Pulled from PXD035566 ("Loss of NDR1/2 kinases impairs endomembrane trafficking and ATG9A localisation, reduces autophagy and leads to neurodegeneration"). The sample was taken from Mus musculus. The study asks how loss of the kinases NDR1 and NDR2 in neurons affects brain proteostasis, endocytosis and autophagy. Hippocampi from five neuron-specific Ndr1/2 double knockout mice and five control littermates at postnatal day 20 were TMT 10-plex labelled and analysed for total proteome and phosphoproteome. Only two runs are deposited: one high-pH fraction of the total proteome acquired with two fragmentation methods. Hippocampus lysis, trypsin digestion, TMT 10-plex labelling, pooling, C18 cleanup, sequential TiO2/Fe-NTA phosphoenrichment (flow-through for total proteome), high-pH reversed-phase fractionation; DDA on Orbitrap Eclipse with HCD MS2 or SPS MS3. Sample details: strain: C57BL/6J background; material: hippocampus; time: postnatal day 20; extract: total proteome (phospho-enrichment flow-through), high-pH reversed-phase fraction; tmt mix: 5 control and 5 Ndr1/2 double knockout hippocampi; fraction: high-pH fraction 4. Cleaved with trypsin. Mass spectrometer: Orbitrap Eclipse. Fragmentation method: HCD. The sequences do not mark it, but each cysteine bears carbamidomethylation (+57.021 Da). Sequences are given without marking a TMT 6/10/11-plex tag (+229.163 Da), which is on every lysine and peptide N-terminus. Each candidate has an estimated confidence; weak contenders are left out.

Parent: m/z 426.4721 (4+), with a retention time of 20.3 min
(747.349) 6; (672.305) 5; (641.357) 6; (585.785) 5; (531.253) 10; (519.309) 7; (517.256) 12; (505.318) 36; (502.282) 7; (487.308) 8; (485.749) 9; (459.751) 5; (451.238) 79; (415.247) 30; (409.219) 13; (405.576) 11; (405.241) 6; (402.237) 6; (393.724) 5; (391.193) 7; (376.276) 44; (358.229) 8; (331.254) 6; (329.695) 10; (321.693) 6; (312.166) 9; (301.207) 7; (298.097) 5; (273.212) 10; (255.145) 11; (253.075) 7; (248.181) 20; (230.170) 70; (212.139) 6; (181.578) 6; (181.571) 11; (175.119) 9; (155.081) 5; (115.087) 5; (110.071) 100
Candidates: {"AGGSRQDCHEK": "firm"}
Mods: only the fixed ones
Calculated mass: 1701.8622 Da
Error: -1.7 ppm
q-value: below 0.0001
Source protein: Adenylosuccinate lyase (Adsl, P54822)
Residues whose order the peaks leave open: none
Assigned peaks:
(747.349) 6 [unassigned]; (672.305) 5 [unassigned]; (641.357) 6 [b5-NH3]; (585.785) 5 [unassigned]; (531.253) 10 [b8 2+]; (519.309) 7 [unassigned]; (517.256) 12 [unassigned]; (505.318) 36 [y2]; (502.282) 7 [b4]; (487.308) 8 [y2-H2O]; (485.749) 9 [unassigned]; (459.751) 5 [unassigned]; (451.238) 79 [b7 2+]; (415.247) 30 [b3]; (409.219) 13 [unassigned]; (405.576) 11 [unassigned]; (405.241) 6 [unassigned]; (402.237) 6 [unassigned]; (393.724) 5 [b6 2+]; (391.193) 7 [unassigned]; (376.276) 44 [y1]; (358.229) 8 [b2]; (331.254) 6 [unassigned]; (329.695) 10 [b5 2+]; (321.693) 6 [y3 2+]; (312.166) 9 [unassigned]; (301.207) 7 [b1]; (298.097) 5 [internal CH]; (273.212) 10 [a1]; (255.145) 11 [unassigned]; (253.075) 7 [unassigned]; (248.181) 20 [unassigned]; (230.170) 70 [whole tag]; (212.139) 6 [unassigned]; (181.578) 6 [unassigned]; (181.571) 11 [unassigned]; (175.119) 9 [unassigned]; (155.081) 5 [unassigned]; (115.087) 5 [unassigned]; (110.071) 100 [imm H]